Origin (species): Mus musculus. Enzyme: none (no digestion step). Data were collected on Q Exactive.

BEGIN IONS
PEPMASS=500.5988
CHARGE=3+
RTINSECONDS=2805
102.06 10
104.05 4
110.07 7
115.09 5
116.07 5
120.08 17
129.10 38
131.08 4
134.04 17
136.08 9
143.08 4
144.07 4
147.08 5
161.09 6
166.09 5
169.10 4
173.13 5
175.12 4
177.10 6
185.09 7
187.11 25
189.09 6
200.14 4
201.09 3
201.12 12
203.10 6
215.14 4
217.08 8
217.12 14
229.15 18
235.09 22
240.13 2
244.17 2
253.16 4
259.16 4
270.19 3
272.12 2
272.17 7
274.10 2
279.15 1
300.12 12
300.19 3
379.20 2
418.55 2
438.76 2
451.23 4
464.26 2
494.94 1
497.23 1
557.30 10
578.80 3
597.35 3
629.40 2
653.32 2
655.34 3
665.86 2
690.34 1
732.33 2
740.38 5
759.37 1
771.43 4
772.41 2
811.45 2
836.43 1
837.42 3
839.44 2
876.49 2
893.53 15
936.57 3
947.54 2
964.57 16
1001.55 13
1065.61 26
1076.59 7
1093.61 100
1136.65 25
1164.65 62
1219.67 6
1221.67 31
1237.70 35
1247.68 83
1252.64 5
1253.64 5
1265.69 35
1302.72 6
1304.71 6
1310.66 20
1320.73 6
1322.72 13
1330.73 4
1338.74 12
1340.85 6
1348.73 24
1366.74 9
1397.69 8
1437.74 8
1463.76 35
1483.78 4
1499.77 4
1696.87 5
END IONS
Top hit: RLIRGPAEAEATTD
Match probability: 99%
Other possibilities: none close
Chemical formula: C62H106N20O23 | Bond coverage: 7 of 13 | Protein's organism: Mus musculus | Neutral mass: 1498.775 Da | Order not fixed by the main ion series: R1-L2, I3-E8
Fragment ions: 134.04 -> y1 +D; 235.09 -> y2 +T; 270.19 -> b2 +RL; 893.53 -> b8; 964.57 -> b9 +A; 1093.61 -> b10 +E; 1164.65 -> b11 +A; 1265.69 -> b12 +T; 1366.74 -> b13 +T; 217.08 -> y2-H2O; 253.16 -> b2-NH3; 438.76 -> b8-NH3++; 947.54 -> b9-NH3; 1076.59 -> b10-NH3; 1247.68 -> b12-H2O; 1348.73 -> b13-H2O; 936.57 -> a9; 1065.61 -> a10; 1136.65 -> a11; 1237.70 -> a12; 1338.74 -> a13; 1499.77 -> p; 272.12 -> internal AEA; 102.06 -> imm. E